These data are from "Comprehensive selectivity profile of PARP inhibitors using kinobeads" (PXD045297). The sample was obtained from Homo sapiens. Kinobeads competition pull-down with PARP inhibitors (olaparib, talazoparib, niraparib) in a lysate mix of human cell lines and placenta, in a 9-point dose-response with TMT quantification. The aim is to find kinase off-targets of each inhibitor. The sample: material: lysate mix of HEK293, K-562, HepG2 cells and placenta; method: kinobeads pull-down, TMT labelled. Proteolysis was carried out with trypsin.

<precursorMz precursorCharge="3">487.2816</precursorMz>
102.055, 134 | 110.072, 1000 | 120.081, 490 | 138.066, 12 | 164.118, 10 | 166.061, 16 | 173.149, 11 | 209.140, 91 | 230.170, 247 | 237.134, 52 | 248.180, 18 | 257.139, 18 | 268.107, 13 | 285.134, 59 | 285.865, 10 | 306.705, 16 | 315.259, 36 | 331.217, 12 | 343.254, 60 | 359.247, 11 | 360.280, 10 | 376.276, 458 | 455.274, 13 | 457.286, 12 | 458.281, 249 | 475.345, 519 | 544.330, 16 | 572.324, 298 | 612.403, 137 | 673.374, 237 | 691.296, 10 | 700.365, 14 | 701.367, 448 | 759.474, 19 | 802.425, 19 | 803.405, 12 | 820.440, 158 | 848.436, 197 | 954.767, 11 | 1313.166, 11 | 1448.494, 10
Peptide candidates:
#1 [+229.1629]-LDNEFHVK[+229.1629] (confident)
Modifications: a TMT 6/10/11-plex tag on the N-terminus and a TMT 6/10/11-plex tag on K8
Molecular formula: C61[13C]8H108N14[15N]2O18
Monoisotopic mass: 1458.8237 Da
Error: -0.5 ppm
Bond coverage: 7 of 7
From protein: Receptor-interacting serine/threonine-protein kinase 2 (RIPK2, O43353)
Taxon: Homo sapiens
Neutral mass: 1458.823 Da
Residues the ladder does not order: none
Labelled peaks:
102.055 imm(E)
110.072 imm(H)
120.081 imm(F)
209.140 int HV-CO
230.170 tag ion
237.134 int HV
257.139 int FH-CO
285.134 int FH
306.705 y3++
315.259 a1
343.254 b1
359.247 y1-NH3
376.276 y1
458.281 b2
475.345 y2
544.330 a3
572.324 b3
612.403 y3
673.374 a4
701.367 b4
759.474 y4
820.440 a5
848.436 b5